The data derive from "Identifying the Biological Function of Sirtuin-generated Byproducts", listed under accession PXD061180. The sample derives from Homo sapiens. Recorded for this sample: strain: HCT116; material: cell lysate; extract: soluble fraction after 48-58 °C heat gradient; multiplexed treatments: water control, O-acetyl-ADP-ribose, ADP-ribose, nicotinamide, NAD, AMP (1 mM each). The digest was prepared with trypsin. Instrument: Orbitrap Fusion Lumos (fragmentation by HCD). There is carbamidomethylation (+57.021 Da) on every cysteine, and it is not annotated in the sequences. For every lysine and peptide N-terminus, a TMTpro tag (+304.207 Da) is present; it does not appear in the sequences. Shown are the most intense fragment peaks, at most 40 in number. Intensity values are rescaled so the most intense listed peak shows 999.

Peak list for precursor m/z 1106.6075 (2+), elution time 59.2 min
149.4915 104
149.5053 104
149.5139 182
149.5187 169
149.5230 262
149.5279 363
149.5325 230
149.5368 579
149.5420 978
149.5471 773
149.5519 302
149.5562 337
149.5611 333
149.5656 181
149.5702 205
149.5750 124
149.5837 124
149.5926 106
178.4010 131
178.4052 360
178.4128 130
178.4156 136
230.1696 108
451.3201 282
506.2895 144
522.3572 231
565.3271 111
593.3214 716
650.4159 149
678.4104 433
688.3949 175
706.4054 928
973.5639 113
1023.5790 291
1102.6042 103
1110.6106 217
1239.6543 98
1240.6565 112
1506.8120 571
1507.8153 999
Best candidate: SNSIPGIESPFEQAK 0.99
Molecular formula: C86[13C]14H160N20[15N]4O31
Calculated mass: 2211.2032 Da
Intensity explained: 47%
Cleavages seen: 9 of 14
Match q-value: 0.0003
Cleavage: one end was not made by the enzyme
Ions assigned: y1 = 451.32, b2 = 506.29, y2 = 522.36, a3 = 565.33, b3 = 593.32, y3 = 650.42, a4 = 678.41, b4-18 = 688.39, b4 = 706.41, b7 = 973.56, y6 = 1023.58, b8 = 1102.60, y7 = 1110.61, y8 = 1239.65, y8 iso1 = 1240.66, y11 = 1506.81, y11 iso1 = 1507.82